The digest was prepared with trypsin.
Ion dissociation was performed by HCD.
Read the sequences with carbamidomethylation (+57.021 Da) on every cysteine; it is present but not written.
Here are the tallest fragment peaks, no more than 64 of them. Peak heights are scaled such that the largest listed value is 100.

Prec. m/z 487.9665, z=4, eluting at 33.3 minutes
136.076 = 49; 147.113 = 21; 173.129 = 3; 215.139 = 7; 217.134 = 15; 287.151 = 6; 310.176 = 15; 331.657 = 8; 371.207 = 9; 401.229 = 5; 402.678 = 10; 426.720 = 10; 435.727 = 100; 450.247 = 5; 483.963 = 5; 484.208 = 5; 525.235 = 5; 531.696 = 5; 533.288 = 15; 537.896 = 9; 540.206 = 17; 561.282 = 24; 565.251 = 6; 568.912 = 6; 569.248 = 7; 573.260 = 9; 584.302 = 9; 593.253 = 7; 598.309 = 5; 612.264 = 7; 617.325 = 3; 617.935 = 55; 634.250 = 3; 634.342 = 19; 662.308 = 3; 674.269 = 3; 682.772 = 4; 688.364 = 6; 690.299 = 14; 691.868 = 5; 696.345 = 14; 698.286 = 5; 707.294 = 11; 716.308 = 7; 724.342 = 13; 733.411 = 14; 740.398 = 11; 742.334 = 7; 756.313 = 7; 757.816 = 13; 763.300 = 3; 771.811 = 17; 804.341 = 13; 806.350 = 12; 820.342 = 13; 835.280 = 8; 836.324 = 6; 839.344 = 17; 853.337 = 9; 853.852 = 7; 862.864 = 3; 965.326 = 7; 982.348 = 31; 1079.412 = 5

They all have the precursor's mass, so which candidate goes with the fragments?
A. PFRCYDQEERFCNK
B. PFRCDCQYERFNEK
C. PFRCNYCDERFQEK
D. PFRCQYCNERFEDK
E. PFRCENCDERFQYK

PFRCENCDERFQYK, candidate E.

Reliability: 99%
Assignments: y1 at 147.113, y2 at 310.176, y5++ at 371.207, y6++ at 435.727, y8++ at 573.260, y12+++ at 568.912, y13+++ at 617.935, b3 at 401.229, b5 at 690.299, b6 at 804.341, b6++ at 402.678, b8 at 1079.412, b8++ at 540.206, b10++ at 682.772, b11++ at 756.313, b12++ at 820.342, y6-H2O++ at 426.720, b8-NH3++ at 531.696, b10-NH3++ at 674.269, a2 at 217.134, a5 at 662.308, ERFQ internal at 561.282, FRCE internal at 593.253, Imm-Y at 136.076, y12+++ iso1 at 569.248